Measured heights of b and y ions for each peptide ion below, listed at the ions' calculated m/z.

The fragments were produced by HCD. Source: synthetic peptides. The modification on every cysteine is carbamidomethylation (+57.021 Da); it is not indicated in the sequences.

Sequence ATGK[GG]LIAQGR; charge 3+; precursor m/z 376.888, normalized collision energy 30
173.092: 1100 (b2)
175.119: 1100 (y1)
216.122: 200 (y4²⁺)
232.140: 1400 (y2)
360.199: 2400 (y3)
431.236: 10000 (y4)
450.275: 100 (y7²⁺)
472.251: 500 (b4)
544.320: 3701 (y5)
585.336: 1100 (b5)
657.404: 3301 (y6)
698.420: 100 (b6)

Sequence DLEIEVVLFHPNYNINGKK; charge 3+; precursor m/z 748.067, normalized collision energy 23
147.113: 141 (y1)
229.118: 4365 (b2)
358.161: 6621 (b3)
471.245: 1831 (b4)
524.283: 423 (y9²⁺)
592.812: 1127 (y10²⁺)
600.288: 1409 (b5)
666.346: 2957 (y11²⁺)
699.356: 986 (b6)
722.888: 2817 (y12²⁺)
772.423: 4365 (y13²⁺)
798.424: 563 (b7)
821.957: 4788 (y14²⁺)
886.478: 10000 (y15²⁺)
911.508: 282 (b8)
943.020: 7183 (y16²⁺)
1007.541: 5068 (y17²⁺)
1047.558: 563 (y9)
1048.544: 282 (b18²⁺)

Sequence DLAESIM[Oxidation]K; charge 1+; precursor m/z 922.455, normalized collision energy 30
229.118: 2700 (b2)
294.148: 10000 (y2)
300.155: 3501 (b3)
407.232: 3601 (y3)
429.198: 3601 (b4)
494.264: 5200 (y4)
516.230: 6001 (b5)
623.307: 1899 (y5)
629.314: 1700 (b6)
694.344: 1700 (y6)
807.428: 1100 (y7)

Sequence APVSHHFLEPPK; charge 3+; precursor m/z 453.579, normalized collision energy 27
147.113: 750 (y1)
169.097: 2500 (b2)
244.166: 1500 (y2)
268.166: 250 (b3)
315.161: 500 (b6²⁺)
341.218: 8755 (y3)
365.710: 250 (y6²⁺)
388.696: 500 (b7²⁺)
434.240: 2500 (y7²⁺)
445.238: 750 (b8²⁺)
470.261: 750 (y4)
492.257: 500 (b5)
502.769: 1751 (y8²⁺)
509.759: 1500 (b9²⁺)
546.285: 7002 (y9²⁺)
558.285: 1751 (b10²⁺)
583.345: 1500 (y5)
595.819: 10000 (y10²⁺)
629.315: 500 (b6)
644.346: 6502 (y11²⁺)
730.413: 2251 (y6)
867.472: 1500 (y7)

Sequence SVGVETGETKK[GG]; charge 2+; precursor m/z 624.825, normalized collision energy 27
187.108: 3000 (b2)
244.129: 4099 (b3)
261.156: 1300 (y1)
343.198: 2500 (b4)
389.251: 800 (y2)
453.730: 800 (y7²⁺)
472.240: 1000 (b5)
490.298: 1700 (y3)
503.264: 700 (y8²⁺)
531.775: 3301 (y9²⁺)
573.288: 400 (b6)
581.309: 500 (y10²⁺)
619.341: 1000 (y4)
676.362: 5098 (y5)
777.410: 7002 (y6)
860.400: 100 (b9)
906.453: 10000 (y7)
988.495: 300 (b10)
1005.521: 900 (y8)
1062.543: 6401 (y9)

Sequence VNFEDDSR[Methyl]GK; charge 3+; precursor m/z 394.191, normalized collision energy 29
147.113: 200 (y1)
204.134: 400 (y2)
214.119: 2100 (b2)
231.145: 2100 (y4²⁺)
288.659: 1100 (y5²⁺)
346.172: 1700 (y6²⁺)
374.251: 300 (y3)
410.693: 1899 (y7²⁺)
461.283: 4700 (y4)
484.228: 4199 (y8²⁺)
489.220: 1200 (b8²⁺)
541.249: 2100 (y9²⁺)
576.310: 3301 (y5)
691.337: 10000 (y6)
820.380: 7798 (y7)
967.448: 400 (y8)
977.432: 700 (b8)

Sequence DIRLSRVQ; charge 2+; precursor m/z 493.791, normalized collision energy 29
147.076: 500 (y1)
229.118: 100 (b2)
371.222: 400 (b6²⁺)
379.735: 200 (y6²⁺)
385.219: 100 (b3)
420.756: 200 (b7²⁺)
436.277: 10000 (y7²⁺)
489.278: 200 (y4)
602.362: 300 (y5)
741.437: 200 (b6)